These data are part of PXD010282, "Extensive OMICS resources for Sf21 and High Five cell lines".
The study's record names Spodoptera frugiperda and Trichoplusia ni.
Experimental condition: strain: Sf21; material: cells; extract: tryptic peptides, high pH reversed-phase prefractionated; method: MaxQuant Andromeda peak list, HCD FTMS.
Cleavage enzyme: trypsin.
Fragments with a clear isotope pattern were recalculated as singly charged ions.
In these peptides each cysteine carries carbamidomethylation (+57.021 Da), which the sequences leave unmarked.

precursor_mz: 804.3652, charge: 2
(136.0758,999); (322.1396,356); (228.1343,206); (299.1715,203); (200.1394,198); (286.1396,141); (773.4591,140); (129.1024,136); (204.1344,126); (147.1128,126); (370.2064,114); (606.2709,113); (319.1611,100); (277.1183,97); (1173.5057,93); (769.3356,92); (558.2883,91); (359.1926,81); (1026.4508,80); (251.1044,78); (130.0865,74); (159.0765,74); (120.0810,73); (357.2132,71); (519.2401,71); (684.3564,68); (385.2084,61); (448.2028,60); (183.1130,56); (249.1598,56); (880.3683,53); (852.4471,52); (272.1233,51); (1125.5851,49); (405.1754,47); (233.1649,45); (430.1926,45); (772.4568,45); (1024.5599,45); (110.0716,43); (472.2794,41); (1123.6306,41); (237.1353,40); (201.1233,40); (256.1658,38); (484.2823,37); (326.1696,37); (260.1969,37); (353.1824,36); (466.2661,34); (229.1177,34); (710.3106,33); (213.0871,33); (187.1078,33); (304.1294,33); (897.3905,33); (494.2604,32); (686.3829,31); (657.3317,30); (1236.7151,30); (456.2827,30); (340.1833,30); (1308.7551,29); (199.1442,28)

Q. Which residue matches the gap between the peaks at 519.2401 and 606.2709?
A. They sit 87.0308 apart, and that matches serine (S) (residue mass 87.0320).

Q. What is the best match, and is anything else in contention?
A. TGYLFEQYSAEDGK (0.99)

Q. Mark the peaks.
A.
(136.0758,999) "immonium Y"; (322.1396,356) "b3"; (228.1343,206) "unknown"; (299.1715,203) "unknown"; (200.1394,198) "unknown"; (286.1396,141) "unknown"; (773.4591,140) "unknown"; (129.1024,136) "y1-18"; (204.1344,126) "y2"; (147.1128,126) "y1"; (370.2064,114) "unknown"; (606.2709,113) "y6"; (319.1611,100) "y3"; (277.1183,97) "int. FE"; (1173.5057,93) "y10"; (769.3356,92) "y7"; (558.2883,91) "unknown"; (359.1926,81) "unknown"; (1026.4508,80) "unknown"; (251.1044,78) "int. YS"; (130.0865,74) "y1-17"; (159.0765,74) "b2"; (120.0810,73) "immonium F"; (357.2132,71) "unknown"; (519.2401,71) "y5"; (684.3564,68) "unknown"; (385.2084,61) "unknown"; (448.2028,60) "y4"; (183.1130,56) "unknown"; (249.1598,56) "unknown"; (880.3683,53) "y8-17"; (852.4471,52) "unknown"; (272.1233,51) "unknown"; (1125.5851,49) "unknown"; (405.1754,47) "int. FEQ"; (233.1649,45) "unknown"; (430.1926,45) "y4-18"; (772.4568,45) "unknown"; (1024.5599,45) "unknown"; (110.0716,43) "unknown"; (472.2794,41) "unknown"; (1123.6306,41) "unknown"; (237.1353,40) "unknown"; (201.1233,40) "unknown"; (256.1658,38) "unknown"; (484.2823,37) "unknown"; (326.1696,37) "unknown"; (260.1969,37) "unknown"; (353.1824,36) "unknown"; (466.2661,34) "unknown"; (229.1177,34) "unknown"; (710.3106,33) "unknown"; (213.0871,33) "unknown"; (187.1078,33) "y2-17"; (304.1294,33) "b3-18"; (897.3905,33) "y8"; (494.2604,32) "unknown"; (686.3829,31) "unknown"; (657.3317,30) "unknown"; (1236.7151,30) "unknown"; (456.2827,30) "unknown"; (340.1833,30) "unknown"; (1308.7551,29) "unknown"; (199.1442,28) "unknown"